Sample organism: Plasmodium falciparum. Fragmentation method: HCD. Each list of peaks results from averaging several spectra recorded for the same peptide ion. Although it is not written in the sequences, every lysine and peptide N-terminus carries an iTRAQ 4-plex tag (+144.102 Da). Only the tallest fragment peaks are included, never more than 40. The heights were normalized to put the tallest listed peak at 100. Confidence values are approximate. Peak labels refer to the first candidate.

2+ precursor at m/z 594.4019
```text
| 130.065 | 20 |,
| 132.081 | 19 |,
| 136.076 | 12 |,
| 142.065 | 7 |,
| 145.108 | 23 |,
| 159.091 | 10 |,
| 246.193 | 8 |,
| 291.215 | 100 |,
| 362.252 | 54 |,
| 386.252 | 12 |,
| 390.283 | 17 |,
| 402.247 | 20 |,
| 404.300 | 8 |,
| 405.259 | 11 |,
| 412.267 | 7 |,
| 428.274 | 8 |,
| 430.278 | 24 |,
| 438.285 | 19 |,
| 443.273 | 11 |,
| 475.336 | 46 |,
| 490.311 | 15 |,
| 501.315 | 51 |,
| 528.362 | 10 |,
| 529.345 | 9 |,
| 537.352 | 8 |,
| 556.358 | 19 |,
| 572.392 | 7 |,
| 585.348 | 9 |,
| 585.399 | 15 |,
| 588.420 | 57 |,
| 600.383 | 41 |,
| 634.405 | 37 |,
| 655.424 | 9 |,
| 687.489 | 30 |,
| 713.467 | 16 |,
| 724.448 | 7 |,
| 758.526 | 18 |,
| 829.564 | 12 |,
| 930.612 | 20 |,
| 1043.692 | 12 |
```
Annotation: 291.215 [y(1)], 362.252 [y(2)], 475.336 [y(3)], 588.420 [y(4)], 687.489 [y(5)], 758.526 [y(6)], 829.564 [y(7)], 930.612 [y(8)], 430.278 [b(3)], 501.315 [b(4)], 600.383 [b(5)], 713.467 [b(6)], 412.267 [b(3)-H2O], 572.392 [a(5)], 585.399 [p-H2O^2], 145.108 [intact tag]
Proposed sequence: LTAAVLLAK
Confidence: 0.99
Other contenders: n/a
Modifications: only the fixed ones; Chemical formula: C50[13C]6H102N12[15N]2O13; Calculated monoisotopic mass: 1186.7893 Da; Matched intensity: 62%; Residues the ladder does not order: none